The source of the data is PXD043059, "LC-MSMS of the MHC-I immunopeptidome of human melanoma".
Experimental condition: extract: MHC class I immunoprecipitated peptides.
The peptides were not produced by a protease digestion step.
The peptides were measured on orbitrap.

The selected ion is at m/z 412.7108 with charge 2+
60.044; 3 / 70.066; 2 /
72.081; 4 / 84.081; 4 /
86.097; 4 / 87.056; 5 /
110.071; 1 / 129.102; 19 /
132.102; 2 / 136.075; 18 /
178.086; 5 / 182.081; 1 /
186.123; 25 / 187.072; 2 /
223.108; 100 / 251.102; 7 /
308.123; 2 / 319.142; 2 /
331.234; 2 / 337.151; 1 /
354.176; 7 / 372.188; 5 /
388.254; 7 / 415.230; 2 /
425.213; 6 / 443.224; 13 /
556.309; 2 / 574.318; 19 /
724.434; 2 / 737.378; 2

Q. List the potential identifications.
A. SYGEGKAL [99%]

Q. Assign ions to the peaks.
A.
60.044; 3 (a(1)) / 70.066; 2 (n/a) /
72.081; 4 (n/a) / 84.081; 4 (immonium K-NH3) /
86.097; 4 (immonium L/I) / 87.056; 5 (n/a) /
110.071; 1 (n/a) / 129.102; 19 (n/a) /
132.102; 2 (y(1)) / 136.075; 18 (immonium Y) /
178.086; 5 (n/a) / 182.081; 1 (n/a) /
186.123; 25 (int(GK)) / 187.072; 2 (int(GE)) /
223.108; 100 (a(2)) / 251.102; 7 (b(2)) /
308.123; 2 (b(3)) / 319.142; 2 (n/a) /
331.234; 2 (y(3)) / 337.151; 1 (n/a) /
354.176; 7 (n/a) / 372.188; 5 (int(GEGK)) /
388.254; 7 (y(4)) / 415.230; 2 (n/a) /
425.213; 6 (n/a) / 443.224; 13 (n/a) /
556.309; 2 (y(6)-H2O) / 574.318; 19 (y(6)) /
724.434; 2 (n/a) / 737.378; 2 (y(7))

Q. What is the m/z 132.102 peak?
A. The ion y(1) accounts for m/z 132.102: the last residue (L), charge 1+.

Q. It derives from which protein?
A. Ras-related protein Rap-2b (RAP2B, P61225), residues 127 to 134.

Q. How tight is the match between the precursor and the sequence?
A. m/z calculated: 412.7111. Resulting error: -0.6 ppm.